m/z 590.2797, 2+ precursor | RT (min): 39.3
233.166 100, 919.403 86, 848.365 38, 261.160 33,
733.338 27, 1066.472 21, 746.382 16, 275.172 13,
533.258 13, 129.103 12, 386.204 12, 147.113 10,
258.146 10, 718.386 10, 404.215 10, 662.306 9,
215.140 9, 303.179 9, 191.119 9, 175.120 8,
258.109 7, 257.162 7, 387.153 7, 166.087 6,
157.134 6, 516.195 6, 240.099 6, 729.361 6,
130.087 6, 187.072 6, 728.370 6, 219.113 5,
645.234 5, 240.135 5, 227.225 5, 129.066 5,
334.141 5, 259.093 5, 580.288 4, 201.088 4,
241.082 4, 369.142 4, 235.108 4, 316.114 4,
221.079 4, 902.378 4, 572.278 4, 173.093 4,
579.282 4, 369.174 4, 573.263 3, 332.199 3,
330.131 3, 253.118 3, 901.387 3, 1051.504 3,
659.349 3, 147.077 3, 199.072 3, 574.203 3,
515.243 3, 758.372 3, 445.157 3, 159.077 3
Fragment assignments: 129.103 y1-H2O; 130.087 y1-NH3; 147.113 y1; 159.077 AD-CO internal; 173.093 AE-CO internal; 187.072 AD internal; 191.119 FA-CO internal; 201.088 AE internal; 219.113 FA internal; 233.166 a2; 240.099 EQ-H2O internal; 241.082 EE-H2O internal; 257.162 y2-H2O; 258.109 EQ internal; 258.146 y2-NH3; 259.093 EE internal; 261.160 b2; 275.172 y2; 316.114 DAE internal; 330.131 AEE internal; 332.199 b3; 334.141 FAD internal; 369.142 EEQ-H2O internal; 386.204 y3-H2O; 387.153 EEQ internal; 404.215 y3; 445.157 DAEE internal; 515.243 y4-H2O; 516.195 EEEQ internal; 533.258 y4; 662.306 y5; 733.338 y6; 848.365 y7; 901.387 y8-H2O; 902.378 y8-NH3; 919.403 y8; 1066.472 y9
What it could be:
1) LFADAEEEQK - 99%
Modified residues: none | Calculated mass: 1178.5455 Da | Mass error: -0.6 ppm | Cleavages seen: 9 of 9 | Precursor neutral mass: 1178.545 Da | Residues the ladder does not order: none

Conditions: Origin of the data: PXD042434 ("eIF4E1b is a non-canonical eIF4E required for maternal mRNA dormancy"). The biological source of the sample is Danio rerio. Peptides were produced with trypsin as the protease. Fragmentation: HCD.